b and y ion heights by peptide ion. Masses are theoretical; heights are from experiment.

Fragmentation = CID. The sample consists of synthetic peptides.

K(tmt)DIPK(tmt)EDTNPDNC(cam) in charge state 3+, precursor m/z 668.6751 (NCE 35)
[293.0914,2.0] "y2+"
[473.2921,2.0] "b2+"
[505.1711,24.0] "y4+"
[520.8470,7.0] "b5++"
[585.3683,5.0] "b6++"
[586.3762,5.0] "b3+"
[619.2141,4.0] "y5+"
[642.8818,6.0] "b7++"
[693.4056,8.0] "b8++"
[709.8246,7.0] "y10++"
[720.2617,1.0] "y6+"
[750.4271,100.0] "b9++"
[766.3666,2.0] "y11++"
[835.2887,1.0] "y7+"
[856.4670,9.0] "b11++"
[913.4885,21.0] "b12++"
[964.3312,2.0] "y8+"

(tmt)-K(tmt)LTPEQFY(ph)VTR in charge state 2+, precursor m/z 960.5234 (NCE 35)
[276.1666,3.0] "y2+"
[375.2350,3.0] "y3+"
[447.1995,1.0] "y6++"
[514.3312,2.0] "b5++"
[560.2472,2.0] "y8++"
[578.3605,7.0] "b6++"
[587.4281,63.0] "b1+"
[618.2647,7.0] "y4+"
[651.8947,11.0] "b7++"
[667.3130,2.0] "y10++"
[700.5121,53.0] "b2+"
[765.3331,12.0] "y5+"
[773.4095,24.0] "b8++"
[801.5599,81.0] "b3+"
[822.9438,8.0] "b9++"
[873.4676,10.0] "b10++"
[893.3917,18.0] "y6+"
[898.6126,35.0] "b4+"
[1022.4343,7.0] "y7+"
[1027.6552,37.0] "b5+"
[1119.4871,100.0] "y8+"
[1155.7137,11.0] "b6+"
[1220.5348,32.0] "y9+"
[1302.7822,8.0] "b7+"
[1333.6188,29.0] "y10+"
[1545.8119,4.0] "b8+"
[1644.8802,3.0] "b9+"
[1745.9280,10.0] "b10+"

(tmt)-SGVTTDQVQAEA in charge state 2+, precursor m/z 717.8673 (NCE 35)
[290.1347,20.0] "y3+"
[317.2022,13.3] "b1+"
[418.1932,26.7] "y4+"
[473.2921,46.7] "b3+"
[517.2617,13.3] "y5+"
[574.3398,33.3] "b4+"
[645.3203,40.0] "y6+"
[675.3875,60.0] "b5+"
[760.3472,13.3] "y7+"
[861.3948,6.7] "y8+"
[918.4730,46.7] "b7+"
[962.4425,26.7] "y9+"
[1017.5414,100.0] "b8+"
[1118.5323,13.3] "y11+"
[1145.6000,80.0] "b9+"
[1216.6371,26.7] "b10+"